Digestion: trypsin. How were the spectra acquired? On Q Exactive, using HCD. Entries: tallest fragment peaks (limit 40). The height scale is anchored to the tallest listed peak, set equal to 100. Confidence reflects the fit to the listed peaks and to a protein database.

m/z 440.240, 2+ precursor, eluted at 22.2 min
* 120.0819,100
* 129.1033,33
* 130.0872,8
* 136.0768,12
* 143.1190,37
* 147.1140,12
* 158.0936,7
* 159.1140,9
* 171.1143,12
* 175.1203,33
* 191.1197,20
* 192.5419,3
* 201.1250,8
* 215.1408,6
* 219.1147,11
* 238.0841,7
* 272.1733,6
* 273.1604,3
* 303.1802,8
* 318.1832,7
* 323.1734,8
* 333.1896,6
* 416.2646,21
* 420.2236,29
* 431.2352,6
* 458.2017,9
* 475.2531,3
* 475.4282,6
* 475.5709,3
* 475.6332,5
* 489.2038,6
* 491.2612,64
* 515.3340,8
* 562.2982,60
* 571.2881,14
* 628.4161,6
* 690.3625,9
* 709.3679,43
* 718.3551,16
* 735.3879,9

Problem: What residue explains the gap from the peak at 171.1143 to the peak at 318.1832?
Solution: The two peaks differ by 147.0689; this matches phenylalanine (F), residue mass 147.0684.

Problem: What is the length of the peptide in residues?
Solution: 9 residues.

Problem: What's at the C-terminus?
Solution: Arginine (R)

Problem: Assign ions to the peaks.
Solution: 120.0819 is imm(F) | 143.1190 is a2 | 158.0936 is y1-NH3 | 171.1143 is b2 | 175.1203 is y1 | 191.1197 is internal FA-CO | 219.1147 is internal FA | 318.1832 is b3 | 333.1896 is y3 | 420.2236 is y4 | 431.2352 is parent-H2O²⁺ | 491.2612 is y5 | 562.2982 is y6 | 709.3679 is y7

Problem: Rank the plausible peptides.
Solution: GLFAASGTR
Confidence: 99%

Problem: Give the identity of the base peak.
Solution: Ion imm(F) is the peak at m/z 120.0819: the immonium ion of phenylalanine.

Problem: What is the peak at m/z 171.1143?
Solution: The peak at m/z 171.1143 is b2: the first 2 residues (GL), charge 1+.

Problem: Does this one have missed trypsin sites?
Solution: There are none.